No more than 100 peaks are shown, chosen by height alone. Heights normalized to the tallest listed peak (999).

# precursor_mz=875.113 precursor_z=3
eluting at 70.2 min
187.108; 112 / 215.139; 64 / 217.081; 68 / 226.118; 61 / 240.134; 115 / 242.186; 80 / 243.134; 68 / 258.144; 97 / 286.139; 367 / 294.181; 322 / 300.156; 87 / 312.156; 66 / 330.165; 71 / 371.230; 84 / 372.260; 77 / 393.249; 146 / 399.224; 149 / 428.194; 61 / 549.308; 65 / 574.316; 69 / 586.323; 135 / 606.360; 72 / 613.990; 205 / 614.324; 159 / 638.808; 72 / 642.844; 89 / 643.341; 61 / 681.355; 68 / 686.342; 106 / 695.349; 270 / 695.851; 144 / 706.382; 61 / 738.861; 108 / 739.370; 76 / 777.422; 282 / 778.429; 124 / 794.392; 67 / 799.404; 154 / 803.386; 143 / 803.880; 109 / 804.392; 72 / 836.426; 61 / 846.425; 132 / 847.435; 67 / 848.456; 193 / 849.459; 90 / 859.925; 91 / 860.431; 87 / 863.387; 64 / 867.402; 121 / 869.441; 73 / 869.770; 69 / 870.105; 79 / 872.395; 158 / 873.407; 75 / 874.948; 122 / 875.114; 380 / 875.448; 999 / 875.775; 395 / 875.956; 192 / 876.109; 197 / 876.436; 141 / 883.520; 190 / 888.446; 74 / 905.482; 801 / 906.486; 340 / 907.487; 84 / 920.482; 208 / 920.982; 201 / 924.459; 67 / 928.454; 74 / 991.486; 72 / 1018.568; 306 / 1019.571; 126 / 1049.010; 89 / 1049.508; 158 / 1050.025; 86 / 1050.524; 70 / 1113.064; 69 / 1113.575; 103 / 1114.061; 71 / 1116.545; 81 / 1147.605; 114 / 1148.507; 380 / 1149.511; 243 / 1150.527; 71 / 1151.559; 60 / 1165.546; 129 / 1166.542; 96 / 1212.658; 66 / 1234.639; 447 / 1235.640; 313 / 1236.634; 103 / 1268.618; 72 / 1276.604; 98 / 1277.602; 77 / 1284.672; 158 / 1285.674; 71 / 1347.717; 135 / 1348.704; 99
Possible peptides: {"VGELKDDDFEKISELGAGNGGVVFK": "firm"}
Modified residues: none
Backbone bonds with an ion: 16 of 24
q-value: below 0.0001
Protein match: Dual specificity mitogen-activated protein kinase kinase 1 (MAP2K1, Q02750)
Protein's organism: Homo sapiens
Assignments: p³⁺ isotope 875.45; y10 905.48; y13 1234.64; p³⁺ 2nd isotope 875.78; b10 1148.51; p³⁺ 875.11; b3 286.14; y10 isotope 906.49; y2 294.18; y13 isotope 1235.64; y11 1018.57; y8 777.42; b12²⁺ 695.35; b10 isotope 1149.51; p³⁺ 3rd isotope 876.11; y9 848.46; b8 872.40; y20²⁺ isotope 1049.51; b4 399.22; y3 393.25; b12²⁺ isotope 695.85; b14²⁺ 803.39; y14 1347.72; y11 isotope 1019.57; y8 isotope 778.43; y12 1147.61; b13²⁺ 738.86; b12-H2O²⁺ 686.34; y13 2nd isotope 1236.63; y21²⁺ isotope 1113.58; b11 1276.60; a3 258.14; b15²⁺ 859.93; y9 isotope 849.46; y20²⁺ 1049.01; b15²⁺ isotope 860.43; GEL internal 300.16; y10 2nd isotope 907.49; a4 371.23; LK internal 242.19; p-NH3³⁺ 2nd isotope 870.11; b11 isotope 1277.60; b16²⁺ 888.45; p-NH3³⁺ 869.44; y19²⁺ 991.49; b11²⁺ 638.81; y6 606.36; ISE internal 330.17; y21²⁺ 1113.06; y12²⁺ 574.32; p-NH3³⁺ isotope 869.77; SE internal 217.08; EL internal 243.13; ISE-H2O internal 312.16; EL-CO internal 215.14; b8-NH3²⁺ 428.19

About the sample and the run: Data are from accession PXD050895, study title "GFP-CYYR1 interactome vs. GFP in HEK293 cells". organism=Homo sapiens. Conditions of this sample: strain: HEK293; material: cell lysate; extract: GFP-Trap affinity pull-down. Enzyme used for proteolysis: trypsin. Fragmentation by HCD; spectra measured on Q Exactive HF-X.